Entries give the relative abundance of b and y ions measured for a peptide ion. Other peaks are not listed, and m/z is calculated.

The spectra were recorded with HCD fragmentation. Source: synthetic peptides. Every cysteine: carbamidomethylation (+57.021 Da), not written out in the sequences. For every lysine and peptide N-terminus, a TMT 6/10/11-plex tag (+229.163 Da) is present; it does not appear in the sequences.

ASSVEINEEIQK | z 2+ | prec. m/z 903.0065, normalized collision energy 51
301.207 809 b1
376.276 240 y1
388.239 749 b2
475.271 999 b3
504.334 80 y2
574.340 430 b4
617.418 40 y3
703.382 559 b5
816.466 60 b6
930.509 40 b7

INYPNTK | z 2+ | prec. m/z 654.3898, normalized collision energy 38
343.254 400 b1
344.713 30 y4(2+)
376.276 250 y1
457.297 559 b2
477.323 140 y2
591.366 90 y3
620.361 430 b3
688.419 999 y4
831.456 50 b5
851.482 170 y5
932.504 40 b6
965.525 270 y6

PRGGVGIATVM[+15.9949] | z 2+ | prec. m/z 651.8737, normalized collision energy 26
166.053 480 y1
265.122 260 y2
366.169 90 y3
433.774 60 b7(2+)
437.206 70 y4
469.293 160 b8(2+)
519.817 759 b9(2+)
569.351 999 b10(2+)
597.367 40 b4
696.435 60 b5
753.457 30 b6
866.541 240 b7
937.578 420 b8
1038.626 450 b9
1137.694 360 b10

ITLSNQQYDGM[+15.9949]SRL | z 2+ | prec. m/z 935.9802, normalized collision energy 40
288.203 358 y2
343.254 999 b1
375.235 358 y3
444.302 923 b2
557.386 490 b3
579.292 132 y5
644.418 320 b4
758.461 245 b5
886.520 226 b6
1014.578 151 b7
1177.641 19 b8
1292.668 113 b9
1349.690 19 b10

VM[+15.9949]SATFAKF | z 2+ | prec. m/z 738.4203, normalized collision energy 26
329.239 500 b1
476.274 140 b2
523.344 170 y2
563.306 80 b3
594.381 180 y3
634.343 130 b4
655.881 999 b8(2+)
741.450 190 y4
842.497 210 y5
882.459 70 b6
913.534 160 y6
953.496 100 b7
1000.567 190 y7
1147.602 270 y8

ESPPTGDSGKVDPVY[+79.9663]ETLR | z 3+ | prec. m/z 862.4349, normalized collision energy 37
175.119 290 y1
288.203 60 y2
359.213 370 b1
389.251 120 y3
446.245 420 b2
479.226 10 y7(2+)
518.293 40 y4
543.298 30 b3
707.883 150 b10(2+)
741.398 30 b5
757.417 110 b11(2+)
761.323 30 y5
764.902 20 y10(2+)
793.413 40 y11(2+)
798.419 20 b6
814.930 999 b12(2+)
836.929 240 y12(2+)
912.991 50 b14(2+)
913.446 240 b7
922.953 20 y14(2+)
957.444 879 y7
973.477 20 y15(2+)
1000.478 20 b8
1034.506 10 b15(2+)
1057.500 20 b9
1070.530 80 y17(2+)
1072.471 80 y8
1099.027 20 b16(2+)
1114.046 40 y18(2+)
1171.539 40 y9
1206.093 40 b18(2+)

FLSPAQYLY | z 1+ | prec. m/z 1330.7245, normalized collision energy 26
377.239 120 b1
490.323 280 b2
577.355 729 b3
586.287 10 y4
745.445 240 b5
754.377 260 y6
841.409 90 y7
873.503 659 b6
954.493 40 y8
1036.567 849 b7
1149.651 999 b8